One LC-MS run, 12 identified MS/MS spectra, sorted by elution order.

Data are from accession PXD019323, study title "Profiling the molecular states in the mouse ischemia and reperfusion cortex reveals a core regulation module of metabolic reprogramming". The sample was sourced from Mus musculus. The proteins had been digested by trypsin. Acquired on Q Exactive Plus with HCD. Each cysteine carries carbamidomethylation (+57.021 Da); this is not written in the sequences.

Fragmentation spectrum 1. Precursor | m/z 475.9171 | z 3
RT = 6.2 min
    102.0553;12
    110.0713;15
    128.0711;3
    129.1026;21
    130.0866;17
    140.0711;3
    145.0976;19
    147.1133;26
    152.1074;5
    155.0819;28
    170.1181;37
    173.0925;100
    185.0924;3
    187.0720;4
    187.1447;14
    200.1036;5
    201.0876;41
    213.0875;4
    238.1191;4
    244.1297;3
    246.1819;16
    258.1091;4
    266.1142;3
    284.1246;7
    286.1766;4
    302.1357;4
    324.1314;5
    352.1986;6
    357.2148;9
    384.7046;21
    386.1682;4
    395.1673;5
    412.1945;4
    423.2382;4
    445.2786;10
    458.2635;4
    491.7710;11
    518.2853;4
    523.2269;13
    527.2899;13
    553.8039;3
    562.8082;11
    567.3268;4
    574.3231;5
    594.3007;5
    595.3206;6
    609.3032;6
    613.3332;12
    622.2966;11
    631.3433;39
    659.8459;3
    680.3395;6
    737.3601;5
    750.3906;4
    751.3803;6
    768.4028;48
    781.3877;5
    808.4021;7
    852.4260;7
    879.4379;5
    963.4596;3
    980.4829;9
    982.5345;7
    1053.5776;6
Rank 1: AETAAK(hib)HGEAQVK (fairly high, 90%)
Backbone bonds with an ion: 10 of 12; Protein: Phosphoglycerate mutase 1 (Pgam1, Q9DBJ1); Organism: Mus musculus; Measured neutral mass: 1424.729 Da
Assigned peaks:
mz,ion
147.11,y1
246.18,y2
445.28,y4
574.32,y5
631.34,y6
768.40,y7
384.70,y7(2+)
982.53,y8
491.77,y8(2+)
1053.58,y9
527.29,y9(2+)
562.81,y10(2+)
613.33,y11(2+)
201.09,b2
302.14,b3
852.43,b8
129.10,y1-18
130.09,y1-17
357.21,y3-17
750.39,y7-18
751.38,y7-17
518.29,y9-18(2+)
553.80,y10-18(2+)
284.12,b3-18
963.46,b9-18
173.09,a2
187.07,GE internal
200.10,AQ internal
244.13,TAA internal
258.11,GEA internal
286.18,AK(hib) internal
324.13,HGE internal
352.20,K(hib)H internal
386.17,GEAQ internal
395.17,HGEA internal
423.24,AK(hib)H internal
458.26,TAAK(hib) internal
102.06,Imm-E
110.07,Imm-H

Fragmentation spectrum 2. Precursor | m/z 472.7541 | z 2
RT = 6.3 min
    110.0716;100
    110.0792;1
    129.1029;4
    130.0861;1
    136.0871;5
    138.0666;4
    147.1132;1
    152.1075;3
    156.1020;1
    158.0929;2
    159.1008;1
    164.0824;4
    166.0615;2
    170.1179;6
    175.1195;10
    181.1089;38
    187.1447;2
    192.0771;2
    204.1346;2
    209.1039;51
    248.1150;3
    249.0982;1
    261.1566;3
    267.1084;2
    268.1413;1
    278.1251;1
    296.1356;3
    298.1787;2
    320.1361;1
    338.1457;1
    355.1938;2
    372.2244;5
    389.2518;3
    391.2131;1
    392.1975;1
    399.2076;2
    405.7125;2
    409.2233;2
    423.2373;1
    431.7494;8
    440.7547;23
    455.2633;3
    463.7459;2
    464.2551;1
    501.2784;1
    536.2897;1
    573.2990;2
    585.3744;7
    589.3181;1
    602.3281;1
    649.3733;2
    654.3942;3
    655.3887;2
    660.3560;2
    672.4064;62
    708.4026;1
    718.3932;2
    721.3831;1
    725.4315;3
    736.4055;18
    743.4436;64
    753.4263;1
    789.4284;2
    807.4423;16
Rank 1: HASLM(ox)K(hib)R (fairly high, 90%)
Backbone bonds with an ion: 6 of 6; Protein: Spectrin alpha chain, non-erythrocytic 1 (Sptan1, P16546); Organism: Mus musculus; Measured neutral mass: 943.494 Da
Assigned peaks:
mz,ion
175.12,y1
389.25,y2
536.29,y3
649.37,y4
736.41,y5
807.44,y6
209.10,b2
296.14,b3
409.22,b4
158.09,y1-17
372.22,y2-17
585.37,y4-64
672.41,y5-64
718.39,y5-18
743.44,y6-64
789.43,y6-18
278.13,b3-18
391.21,b4-18
181.11,a2
268.14,a3
440.75,p-64(2+)
463.75,p-18(2+)
110.07,Imm-H

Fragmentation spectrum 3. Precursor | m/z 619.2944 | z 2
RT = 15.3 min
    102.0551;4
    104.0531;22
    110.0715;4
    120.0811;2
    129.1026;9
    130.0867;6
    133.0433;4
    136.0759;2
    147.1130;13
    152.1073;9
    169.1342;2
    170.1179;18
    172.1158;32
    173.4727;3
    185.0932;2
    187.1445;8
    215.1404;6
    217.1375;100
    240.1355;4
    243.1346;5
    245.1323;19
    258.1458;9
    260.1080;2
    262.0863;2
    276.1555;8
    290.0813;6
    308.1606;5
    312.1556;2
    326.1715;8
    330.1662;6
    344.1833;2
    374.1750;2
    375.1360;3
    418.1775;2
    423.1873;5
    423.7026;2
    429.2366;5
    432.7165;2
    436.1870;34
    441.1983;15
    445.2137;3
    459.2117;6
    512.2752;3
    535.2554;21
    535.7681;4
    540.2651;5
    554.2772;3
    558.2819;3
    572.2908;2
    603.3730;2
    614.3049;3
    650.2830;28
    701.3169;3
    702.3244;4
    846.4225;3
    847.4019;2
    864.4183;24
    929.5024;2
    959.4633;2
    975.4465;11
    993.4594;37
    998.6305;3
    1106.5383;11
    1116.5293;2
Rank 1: MLEK(hib)DVCEK (fairly high, 90%)
Backbone bonds with an ion: 8 of 8; Protein: Protein RUFY3 (Rufy3, Q9D394); Organism: Mus musculus; Measured neutral mass: 1236.574 Da
Assigned peaks:
mz,ion
147.11,y1
276.16,y2
436.19,y3
535.26,y4
650.28,y5
864.42,y6
993.46,y7
1106.54,y8
245.13,b2
374.18,b3
129.10,y1-18
130.09,y1-17
258.15,y2-18
418.18,y3-18
423.70,y6-18(2+)
975.45,y7-18
217.14,a2
215.14,LE-28 internal
243.13,LE internal
260.11,VC internal
262.09,CE-28 internal
290.08,CE internal
326.17,EK(hib)-18 internal
330.17,K(hib)D internal
344.18,EK(hib) internal
375.14,DVC internal
429.24,K(hib)DV internal
441.20,EK(hib)D-18 internal
459.21,EK(hib)D internal
558.28,EK(hib)DV internal
572.29,LEK(hib)D internal
102.06,Imm-E
104.05,Imm-M
133.04,Imm-C(cam)

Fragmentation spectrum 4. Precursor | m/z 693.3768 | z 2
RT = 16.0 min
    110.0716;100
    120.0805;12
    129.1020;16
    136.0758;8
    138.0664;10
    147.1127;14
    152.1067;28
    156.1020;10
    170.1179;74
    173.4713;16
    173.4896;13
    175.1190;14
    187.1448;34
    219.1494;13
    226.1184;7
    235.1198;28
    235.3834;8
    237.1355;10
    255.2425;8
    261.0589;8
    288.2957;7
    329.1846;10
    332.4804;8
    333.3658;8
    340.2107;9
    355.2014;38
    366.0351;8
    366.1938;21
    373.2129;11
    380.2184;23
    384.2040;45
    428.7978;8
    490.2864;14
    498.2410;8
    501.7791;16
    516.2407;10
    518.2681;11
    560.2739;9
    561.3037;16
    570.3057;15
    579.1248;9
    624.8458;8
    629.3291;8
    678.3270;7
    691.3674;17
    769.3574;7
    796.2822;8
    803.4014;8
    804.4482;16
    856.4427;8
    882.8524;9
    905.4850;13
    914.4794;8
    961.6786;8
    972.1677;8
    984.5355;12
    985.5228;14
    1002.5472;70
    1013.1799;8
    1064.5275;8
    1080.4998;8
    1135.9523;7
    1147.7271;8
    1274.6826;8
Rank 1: FVHPTLSNK(hib)EK (fairly high, 90%)
Backbone bonds with an ion: 7 of 10; Protein: Receptor expression-enhancing protein 2 (Reep2, Q8VCD6); Organism: Mus musculus; Measured neutral mass: 1384.739 Da
Assigned peaks:
mz,ion
147.11,y1
490.29,y3
691.37,y5
804.45,y6
905.49,y7
1002.55,y8
501.78,y8(2+)
570.31,y9(2+)
384.20,b3
129.10,y1-18
984.54,y8-18
985.52,y8-17
561.30,y9-18(2+)
366.19,b3-18
219.15,a2
235.12,HP internal
237.14,VH internal
329.18,NK(hib) internal
110.07,Imm-H
120.08,Imm-F

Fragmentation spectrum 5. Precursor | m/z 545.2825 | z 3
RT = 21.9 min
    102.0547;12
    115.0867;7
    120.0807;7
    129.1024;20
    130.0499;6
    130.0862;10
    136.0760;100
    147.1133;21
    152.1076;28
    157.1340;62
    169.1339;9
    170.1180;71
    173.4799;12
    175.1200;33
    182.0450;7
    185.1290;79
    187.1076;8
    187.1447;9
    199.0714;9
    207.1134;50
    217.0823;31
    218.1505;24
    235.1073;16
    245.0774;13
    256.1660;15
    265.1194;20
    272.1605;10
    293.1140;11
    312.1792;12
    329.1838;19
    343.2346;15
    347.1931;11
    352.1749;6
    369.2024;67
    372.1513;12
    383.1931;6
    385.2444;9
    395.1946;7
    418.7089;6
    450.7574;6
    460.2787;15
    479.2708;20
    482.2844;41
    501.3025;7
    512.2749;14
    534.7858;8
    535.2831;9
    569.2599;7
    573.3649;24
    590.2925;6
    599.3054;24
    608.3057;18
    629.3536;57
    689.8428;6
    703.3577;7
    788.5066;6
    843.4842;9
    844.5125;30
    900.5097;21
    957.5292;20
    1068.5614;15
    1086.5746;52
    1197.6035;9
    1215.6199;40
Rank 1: IAAYEEGGK(hib)FIGHR (fairly high, 90%)
Backbone bonds with an ion: 12 of 13; Measured neutral mass: 1632.826 Da
Assigned peaks:
mz,ion
175.12,y1
312.18,y2
369.20,y3
482.28,y4
629.35,y5
843.48,y6
900.51,y7
450.76,y7(2+)
957.53,y8
479.27,y8(2+)
1086.57,y9
1215.62,y10
608.31,y10(2+)
689.84,y11(2+)
185.13,b2
256.17,b3
352.17,y3-17
1068.56,y9-18
534.79,y9-18(2+)
535.28,y9-17(2+)
1197.60,y10-18
599.31,y10-18(2+)
157.13,a2
207.11,AY-28 internal
235.11,AY internal
265.12,YE-28 internal
272.16,GK(hib) internal
293.11,YE internal
329.18,GGK(hib) internal
102.05,Imm-E
120.08,Imm-F
136.08,Imm-Y

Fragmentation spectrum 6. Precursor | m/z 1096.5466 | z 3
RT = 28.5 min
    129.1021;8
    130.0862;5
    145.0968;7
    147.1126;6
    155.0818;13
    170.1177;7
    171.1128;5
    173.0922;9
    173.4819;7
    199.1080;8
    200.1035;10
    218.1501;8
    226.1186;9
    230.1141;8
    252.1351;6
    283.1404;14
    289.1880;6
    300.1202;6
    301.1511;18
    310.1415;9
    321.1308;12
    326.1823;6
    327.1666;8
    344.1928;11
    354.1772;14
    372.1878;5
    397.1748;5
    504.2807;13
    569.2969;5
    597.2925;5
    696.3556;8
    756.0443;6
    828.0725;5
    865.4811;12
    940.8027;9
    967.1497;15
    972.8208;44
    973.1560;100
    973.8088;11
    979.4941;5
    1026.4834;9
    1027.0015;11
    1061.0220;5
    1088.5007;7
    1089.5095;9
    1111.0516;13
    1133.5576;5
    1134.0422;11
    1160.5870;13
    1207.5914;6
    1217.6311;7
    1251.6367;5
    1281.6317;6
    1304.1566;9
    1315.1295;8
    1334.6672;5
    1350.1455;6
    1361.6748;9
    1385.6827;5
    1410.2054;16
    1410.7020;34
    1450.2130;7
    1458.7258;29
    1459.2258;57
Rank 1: ATAGAPPDSSLVTYELHSRPEQDK(hib)FSQAAK (fairly high, 85%) / anything else (very low, 15%)
Backbone bonds with an ion: 15 of 29; Protein: Dynactin subunit 2 (Dctn2, Q99KJ8); Organism: Mus musculus; Measured neutral mass: 3286.618 Da
Assigned peaks:
mz,ion
147.11,y1
218.15,y2
289.19,y3
145.10,y3(2+)
504.28,y5
326.18,y6(2+)
865.48,y7
1334.67,y11
1111.05,y18(2+)
1160.59,y19(2+)
1304.16,y22(2+)
1361.67,y23(2+)
1410.21,y24(2+)
1458.73,y25(2+)
173.09,b2
301.15,b4
372.19,b5
129.10,y1-18
130.09,y1-17
1251.64,y21-18(2+)
1450.21,y25-17(2+)
155.08,b2-18
226.12,b3-18
283.14,b4-18
354.18,b5-18
344.19,a5
200.10,AGA internal
230.11,TAG internal
300.12,PDS internal
310.14,PPD internal
397.17,PPDS internal
597.29,PPDSSL internal
1410.70,y24(2+) 13C
1459.23,y25(2+) 13C

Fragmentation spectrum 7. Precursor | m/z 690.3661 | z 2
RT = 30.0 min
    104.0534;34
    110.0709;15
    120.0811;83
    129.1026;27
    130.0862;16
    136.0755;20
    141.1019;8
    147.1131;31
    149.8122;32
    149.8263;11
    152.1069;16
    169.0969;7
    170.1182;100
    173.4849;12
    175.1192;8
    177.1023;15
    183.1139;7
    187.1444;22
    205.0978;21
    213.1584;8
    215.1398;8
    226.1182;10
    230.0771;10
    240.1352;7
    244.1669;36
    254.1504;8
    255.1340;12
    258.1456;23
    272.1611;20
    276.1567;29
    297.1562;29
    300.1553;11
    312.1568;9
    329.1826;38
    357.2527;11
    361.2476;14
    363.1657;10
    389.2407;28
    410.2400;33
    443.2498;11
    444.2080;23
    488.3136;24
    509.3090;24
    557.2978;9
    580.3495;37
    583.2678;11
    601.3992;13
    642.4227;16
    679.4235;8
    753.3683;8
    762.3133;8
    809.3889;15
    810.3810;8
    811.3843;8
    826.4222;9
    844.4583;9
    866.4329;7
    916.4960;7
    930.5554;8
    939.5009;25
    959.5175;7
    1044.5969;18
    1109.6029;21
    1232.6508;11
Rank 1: FGMNDK(hib)IVIEK (fairly high, 90%)
Backbone bonds with an ion: 9 of 10; Protein: AP-2 complex subunit mu (Ap2m1, P84091); Organism: Mus musculus; Measured neutral mass: 1378.718 Da
Assigned peaks:
mz,ion
147.11,y1
276.16,y2
389.24,y3
488.31,y4
601.40,y5
930.56,y7
1044.60,y8
1232.65,y10
205.10,b2
129.10,y1-18
130.09,y1-17
258.15,y2-18
762.31,b6-17
177.10,a2
443.25,DK(hib)I internal
444.21,NDK(hib) internal
557.30,NDK(hib)I internal
104.05,Imm-M
120.08,Imm-F

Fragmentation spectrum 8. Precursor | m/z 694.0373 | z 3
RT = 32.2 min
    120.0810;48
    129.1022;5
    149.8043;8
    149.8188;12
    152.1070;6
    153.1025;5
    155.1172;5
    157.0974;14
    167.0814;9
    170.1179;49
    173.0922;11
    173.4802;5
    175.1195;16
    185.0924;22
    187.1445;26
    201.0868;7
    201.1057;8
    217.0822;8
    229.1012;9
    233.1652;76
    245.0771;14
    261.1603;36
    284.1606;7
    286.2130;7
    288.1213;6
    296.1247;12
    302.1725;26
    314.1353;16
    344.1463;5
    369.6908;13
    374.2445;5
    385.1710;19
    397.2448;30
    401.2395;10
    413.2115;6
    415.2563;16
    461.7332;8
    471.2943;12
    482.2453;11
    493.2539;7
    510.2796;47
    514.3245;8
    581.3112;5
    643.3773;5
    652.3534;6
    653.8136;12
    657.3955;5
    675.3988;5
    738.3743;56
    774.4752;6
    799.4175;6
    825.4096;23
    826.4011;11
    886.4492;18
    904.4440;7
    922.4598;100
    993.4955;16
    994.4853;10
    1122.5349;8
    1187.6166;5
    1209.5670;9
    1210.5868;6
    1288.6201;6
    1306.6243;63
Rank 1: FILSK(hib)VPSEAPSPMPTHR (fairly high, 90%)
Backbone bonds with an ion: 11 of 17; Protein: Sodium-dependent neutral amino acid transporter SLC6A17 (Slc6a17, Q8BJI1); Organism: Mus musculus; Measured neutral mass: 2079.090 Da
Assigned peaks:
mz,ion
175.12,y1
510.28,y4
738.37,y6
369.69,y6(2+)
825.41,y7
922.46,y8
461.73,y8(2+)
993.50,y9
1122.53,y10
1209.57,y11
1306.62,y12
653.81,y12(2+)
261.16,b2
374.24,b3
774.48,b6
493.25,y4-17
904.44,y8-18
1288.62,y12-18
657.40,b5-18
233.17,a2
157.10,PS-28 internal
167.08,PS-18 internal
173.09,EA-28 internal
185.09,PS internal
201.09,EA internal
201.11,PM-28 internal
217.08,SE internal
229.10,PM internal
284.16,VPS internal
288.12,SEA internal
296.12,PSE-18 internal
302.17,SK(hib) internal
314.14,PSE internal
385.17,PSEA internal
397.24,LSK(hib)-18 internal
401.24,SK(hib)V internal
415.26,LSK(hib) internal
514.32,LSK(hib)V internal
120.08,Imm-F

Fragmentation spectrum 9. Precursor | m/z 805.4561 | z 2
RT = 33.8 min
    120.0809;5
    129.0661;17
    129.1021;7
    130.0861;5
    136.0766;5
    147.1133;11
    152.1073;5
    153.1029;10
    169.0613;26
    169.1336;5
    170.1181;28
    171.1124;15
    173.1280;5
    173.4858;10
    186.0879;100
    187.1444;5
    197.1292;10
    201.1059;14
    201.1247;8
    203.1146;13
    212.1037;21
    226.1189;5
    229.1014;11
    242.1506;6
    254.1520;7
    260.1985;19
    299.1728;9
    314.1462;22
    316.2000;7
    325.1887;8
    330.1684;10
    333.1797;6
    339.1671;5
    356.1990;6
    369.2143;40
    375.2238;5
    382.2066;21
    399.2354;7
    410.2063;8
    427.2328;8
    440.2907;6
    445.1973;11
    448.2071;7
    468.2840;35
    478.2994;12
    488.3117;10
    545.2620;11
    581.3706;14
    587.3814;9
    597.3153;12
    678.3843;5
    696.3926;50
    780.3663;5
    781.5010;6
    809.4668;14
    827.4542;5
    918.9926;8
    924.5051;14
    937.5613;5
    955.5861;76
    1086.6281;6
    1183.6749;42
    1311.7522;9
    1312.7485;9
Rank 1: GQIGAPMPGK(hib)VIDIK (fairly high, 90%)
Backbone bonds with an ion: 11 of 14; Measured neutral mass: 1608.898 Da
Assigned peaks:
mz,ion
147.11,y1
260.20,y2
375.22,y3
488.31,y4
587.38,y5
955.59,y8
478.30,y8(2+)
1086.63,y9
1183.67,y10
1311.75,y12
186.09,b2
299.17,b3
356.20,b4
427.23,b5
129.10,y1-18
130.09,y1-17
937.56,y8-18
169.06,b2-17
339.17,b4-17
410.21,b5-17
399.24,a5
129.07,GA internal
171.11,IG internal
201.11,PM-28 internal
226.12,GAP internal
229.10,PM internal
242.15,QI internal
369.21,PGK(hib) internal
468.28,PGK(hib)V internal
581.37,PGK(hib)VI internal
696.39,PGK(hib)VID internal
1312.75,y12 13C

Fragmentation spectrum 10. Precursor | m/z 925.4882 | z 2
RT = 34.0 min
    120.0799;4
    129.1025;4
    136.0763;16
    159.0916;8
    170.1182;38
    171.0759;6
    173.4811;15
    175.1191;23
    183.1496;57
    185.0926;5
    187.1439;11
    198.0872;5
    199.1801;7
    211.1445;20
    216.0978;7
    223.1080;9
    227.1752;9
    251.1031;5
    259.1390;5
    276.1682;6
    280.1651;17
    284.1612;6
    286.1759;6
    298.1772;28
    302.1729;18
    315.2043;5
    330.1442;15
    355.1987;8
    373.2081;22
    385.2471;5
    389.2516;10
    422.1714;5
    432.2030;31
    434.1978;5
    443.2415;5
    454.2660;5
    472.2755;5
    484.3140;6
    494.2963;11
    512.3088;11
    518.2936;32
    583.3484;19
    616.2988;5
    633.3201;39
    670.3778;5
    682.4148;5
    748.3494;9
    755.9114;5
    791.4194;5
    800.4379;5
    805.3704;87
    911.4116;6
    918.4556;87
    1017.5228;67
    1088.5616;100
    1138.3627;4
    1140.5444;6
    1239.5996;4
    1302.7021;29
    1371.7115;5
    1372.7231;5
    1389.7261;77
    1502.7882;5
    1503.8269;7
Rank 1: YSPISK(hib)AVLGDDEITR (fairly high, 90%)
Backbone bonds with an ion: 13 of 15; Protein: Disks large homolog 1 (Dlg1, Q811D0); Organism: Mus musculus; Measured neutral mass: 1848.962 Da
Assigned peaks:
mz,ion
175.12,y1
276.17,y2
389.25,y3
518.29,y4
633.32,y5
748.35,y6
805.37,y7
918.46,y8
1017.52,y9
1088.56,y10
1302.70,y11
1389.73,y12
800.44,y14(2+)
251.10,b2
259.14,y2-17
616.30,y5-17
1371.71,y12-18
330.14,b3-18
223.11,a2
183.15,PI-28 internal
185.09,SP internal
211.14,PI internal
280.17,SPI-18 internal
284.16,SK(hib)-18 internal
286.18,K(hib)A internal
298.18,SPI internal
302.17,SK(hib) internal
355.20,SK(hib)A-18 internal
373.21,SK(hib)A internal
385.25,K(hib)AV internal
472.28,SK(hib)AV internal
512.31,PISK(hib) internal
583.35,PISK(hib)A internal
682.41,PISK(hib)AV internal
136.08,Imm-Y
1372.72,y12-18 13C

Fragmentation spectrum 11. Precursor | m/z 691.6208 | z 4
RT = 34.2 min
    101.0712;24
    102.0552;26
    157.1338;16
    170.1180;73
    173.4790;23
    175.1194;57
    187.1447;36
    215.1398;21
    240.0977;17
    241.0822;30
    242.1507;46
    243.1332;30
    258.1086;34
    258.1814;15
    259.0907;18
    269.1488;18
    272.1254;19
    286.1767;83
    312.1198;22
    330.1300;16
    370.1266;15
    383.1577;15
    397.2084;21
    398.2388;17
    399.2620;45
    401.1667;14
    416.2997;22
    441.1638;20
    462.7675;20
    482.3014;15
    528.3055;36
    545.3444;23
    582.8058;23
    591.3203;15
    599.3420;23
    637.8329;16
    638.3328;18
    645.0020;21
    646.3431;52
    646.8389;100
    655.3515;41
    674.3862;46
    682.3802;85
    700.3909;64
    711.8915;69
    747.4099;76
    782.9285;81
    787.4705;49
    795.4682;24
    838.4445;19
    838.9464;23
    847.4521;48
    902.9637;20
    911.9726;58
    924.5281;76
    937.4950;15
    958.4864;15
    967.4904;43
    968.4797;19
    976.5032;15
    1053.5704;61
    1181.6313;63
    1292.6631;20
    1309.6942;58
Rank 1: AK(hib)LEATLQEEAAIQQEHLEELKR (fairly high, 85%) / anything else (very low, 15%)
Backbone bonds with an ion: 19 of 22; Protein: Mitochondrial proton/calcium exchanger protein (Letm1, Q9Z2I0); Organism: Mus musculus; Measured neutral mass: 2762.454 Da
Assigned peaks:
mz,ion
175.12,y1
416.30,y3
545.34,y4
674.39,y5
787.47,y6
924.53,y7
462.77,y7(2+)
1053.57,y8
1181.63,y9
591.32,y9(2+)
1309.69,y10
655.35,y10(2+)
711.89,y11(2+)
747.41,y12(2+)
782.93,y13(2+)
847.45,y14(2+)
911.97,y15(2+)
286.18,b2
399.26,b3
528.31,b4
599.34,b5
700.39,b6
582.81,y9-17(2+)
1292.66,y10-17
646.34,y10-18(2+)
646.84,y10-17(2+)
838.44,y14-18(2+)
902.96,y15-18(2+)
967.49,y16-17(2+)
269.15,b2-17
682.38,b6-18
795.47,b7-18
398.24,b7-18(2+)
258.18,a2
187.14,TL-28 internal
215.14,TL internal
240.10,QE-18 internal
242.15,LQ internal
243.13,LE internal
258.11,QE internal
272.13,EAA internal
312.12,EEA-18 internal
330.13,EEA internal
401.17,EEAA internal
101.07,Imm-Q
102.06,Imm-E
838.95,y14-18(2+) 13C

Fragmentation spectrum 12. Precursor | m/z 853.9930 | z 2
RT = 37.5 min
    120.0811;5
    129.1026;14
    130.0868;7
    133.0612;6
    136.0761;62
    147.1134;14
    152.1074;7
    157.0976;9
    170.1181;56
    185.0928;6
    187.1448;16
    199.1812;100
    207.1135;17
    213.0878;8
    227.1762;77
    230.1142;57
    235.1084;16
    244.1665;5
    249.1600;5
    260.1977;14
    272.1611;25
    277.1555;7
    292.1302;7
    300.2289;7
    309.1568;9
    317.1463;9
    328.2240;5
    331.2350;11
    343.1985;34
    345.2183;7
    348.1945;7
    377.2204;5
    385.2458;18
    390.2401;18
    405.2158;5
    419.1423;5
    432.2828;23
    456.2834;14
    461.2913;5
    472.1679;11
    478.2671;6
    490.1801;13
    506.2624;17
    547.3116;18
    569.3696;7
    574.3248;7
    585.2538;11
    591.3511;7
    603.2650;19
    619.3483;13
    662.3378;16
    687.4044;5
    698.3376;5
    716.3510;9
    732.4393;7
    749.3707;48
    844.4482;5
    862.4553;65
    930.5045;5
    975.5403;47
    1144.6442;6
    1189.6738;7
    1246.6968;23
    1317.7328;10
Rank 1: LIYAGK(hib)ILSDDTALK (fairly high, 90%)
Backbone bonds with an ion: 13 of 14; Protein: UV excision repair protein RAD23 homolog B (Rad23b, P54728); Organism: Mus musculus; Measured neutral mass: 1705.971 Da
Assigned peaks:
mz,ion
147.11,y1
260.20,y2
331.24,y3
432.28,y4
547.31,y5
662.34,y6
749.37,y7
862.46,y8
975.54,y9
1189.67,y10
1246.70,y11
1317.73,y12
227.18,b2
390.24,b3
732.44,b6
129.10,y1-18
130.09,y1-17
844.45,y8-18
199.18,a2
207.11,YA-28 internal
235.11,YA internal
244.17,GK(hib)-28 internal
249.16,IY-28 internal
272.16,GK(hib) internal
277.16,IY internal
292.13,YAG internal
300.23,K(hib)I-28 internal
328.22,K(hib)I internal
343.20,AGK(hib) internal
348.19,IYA internal
385.25,GK(hib)I internal
405.22,IYAG internal
419.14,SDDT internal
456.28,AGK(hib)I internal
506.26,YAGK(hib) internal
136.08,Imm-Y